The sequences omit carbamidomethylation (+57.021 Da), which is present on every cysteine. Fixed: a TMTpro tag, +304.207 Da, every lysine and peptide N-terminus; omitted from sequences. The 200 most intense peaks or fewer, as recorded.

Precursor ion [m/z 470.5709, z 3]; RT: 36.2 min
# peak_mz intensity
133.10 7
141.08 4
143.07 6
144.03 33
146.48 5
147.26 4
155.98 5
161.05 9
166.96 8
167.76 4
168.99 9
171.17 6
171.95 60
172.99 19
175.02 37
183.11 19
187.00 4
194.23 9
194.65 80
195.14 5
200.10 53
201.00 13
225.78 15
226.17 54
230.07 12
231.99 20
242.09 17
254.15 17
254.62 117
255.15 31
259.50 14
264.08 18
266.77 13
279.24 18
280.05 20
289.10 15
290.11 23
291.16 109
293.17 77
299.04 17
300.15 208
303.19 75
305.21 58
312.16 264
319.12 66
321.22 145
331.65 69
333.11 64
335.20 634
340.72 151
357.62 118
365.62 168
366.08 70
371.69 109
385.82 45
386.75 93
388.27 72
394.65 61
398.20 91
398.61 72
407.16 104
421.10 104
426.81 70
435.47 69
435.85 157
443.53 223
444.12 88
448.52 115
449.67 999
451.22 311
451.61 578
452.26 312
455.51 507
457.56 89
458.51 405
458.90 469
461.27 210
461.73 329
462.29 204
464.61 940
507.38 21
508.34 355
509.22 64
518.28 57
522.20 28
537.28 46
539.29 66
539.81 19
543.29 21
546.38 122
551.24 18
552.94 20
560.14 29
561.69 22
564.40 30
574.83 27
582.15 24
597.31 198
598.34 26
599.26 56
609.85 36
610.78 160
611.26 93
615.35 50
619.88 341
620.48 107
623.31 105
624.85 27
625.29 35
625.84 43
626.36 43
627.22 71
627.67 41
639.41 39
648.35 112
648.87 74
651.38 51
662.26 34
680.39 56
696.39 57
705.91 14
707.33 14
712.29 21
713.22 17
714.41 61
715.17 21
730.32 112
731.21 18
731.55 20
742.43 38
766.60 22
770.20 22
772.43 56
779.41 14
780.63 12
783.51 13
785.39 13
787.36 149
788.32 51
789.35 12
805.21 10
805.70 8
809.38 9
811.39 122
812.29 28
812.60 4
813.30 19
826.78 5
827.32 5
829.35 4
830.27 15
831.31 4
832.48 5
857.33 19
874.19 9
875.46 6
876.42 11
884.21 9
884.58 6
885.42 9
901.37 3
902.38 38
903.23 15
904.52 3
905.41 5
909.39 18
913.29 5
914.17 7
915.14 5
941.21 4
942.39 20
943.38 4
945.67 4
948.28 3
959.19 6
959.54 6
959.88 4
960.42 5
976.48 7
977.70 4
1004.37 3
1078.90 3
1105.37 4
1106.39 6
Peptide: YEVDHETGR (very high)
Modified residues: only the fixed ones; Elemental formula: C54[13C]7H93N15[15N]2O21; Calculated monoisotopic mass: 1408.6907 Da; Precursor error: +0.1 ppm; Bonds covered: 5 of 8; Protein match: Inorganic pyrophosphatase (ppa, A0ABY3WD95); Taxon: Streptomyces formicae
Peak assignments:
175.02 y1+
291.16 y5-H2O++
300.15 y5++
333.11 y3+
357.62 y6++
407.16 y7++
464.61 p-H2O+++
539.29 b6++
597.31 b2+
598.34 b2+ 13C
599.26 y5+
696.39 b3+
714.41 y6+
811.39 b4+
812.29 b4+ 13C

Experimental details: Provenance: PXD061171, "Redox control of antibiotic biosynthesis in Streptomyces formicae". Derived from Streptomyces formicae. Sample details: material: whole-cell biomass; medium: SFM agar; time: 5 days growth. Digested with trypsin. The mass spectrometer used was Orbitrap Eclipse, with CID as the fragmentation method. Fragment masses are of low resolution, good to about 0.5 m/z.